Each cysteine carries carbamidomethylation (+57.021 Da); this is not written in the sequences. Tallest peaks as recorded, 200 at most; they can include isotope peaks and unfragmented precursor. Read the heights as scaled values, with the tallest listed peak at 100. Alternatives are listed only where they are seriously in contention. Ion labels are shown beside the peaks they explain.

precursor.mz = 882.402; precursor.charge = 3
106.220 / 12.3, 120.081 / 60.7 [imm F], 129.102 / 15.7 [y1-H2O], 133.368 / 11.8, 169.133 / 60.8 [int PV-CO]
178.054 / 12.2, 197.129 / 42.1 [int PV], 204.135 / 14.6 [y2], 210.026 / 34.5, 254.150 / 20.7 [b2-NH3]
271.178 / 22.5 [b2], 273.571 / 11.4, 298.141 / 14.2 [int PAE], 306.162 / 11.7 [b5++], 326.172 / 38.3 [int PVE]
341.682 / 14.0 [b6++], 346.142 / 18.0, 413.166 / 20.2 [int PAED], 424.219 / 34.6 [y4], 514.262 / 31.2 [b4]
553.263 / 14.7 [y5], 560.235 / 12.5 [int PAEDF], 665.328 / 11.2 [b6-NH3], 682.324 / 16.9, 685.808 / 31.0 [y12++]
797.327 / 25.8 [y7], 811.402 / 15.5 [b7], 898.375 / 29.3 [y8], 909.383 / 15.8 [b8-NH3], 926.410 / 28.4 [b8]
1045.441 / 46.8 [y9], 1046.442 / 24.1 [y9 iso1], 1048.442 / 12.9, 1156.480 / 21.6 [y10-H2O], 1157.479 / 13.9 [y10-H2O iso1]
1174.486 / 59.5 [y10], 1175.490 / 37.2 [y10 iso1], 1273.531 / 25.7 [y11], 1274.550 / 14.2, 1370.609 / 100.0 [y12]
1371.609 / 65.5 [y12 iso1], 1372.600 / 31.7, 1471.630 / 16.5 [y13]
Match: LR[Deamidated]ENPAEDFTTPVEFTDEEGYGK
Match probability: 90%
Formula: C116H169N27O44
Calculated mass: 2644.1817 Da
Explained intensity: 85%
Bonds covered: 16 of 22

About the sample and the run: Proteins were cut into peptides with trypsin. Instrument: Q Exactive, HCD.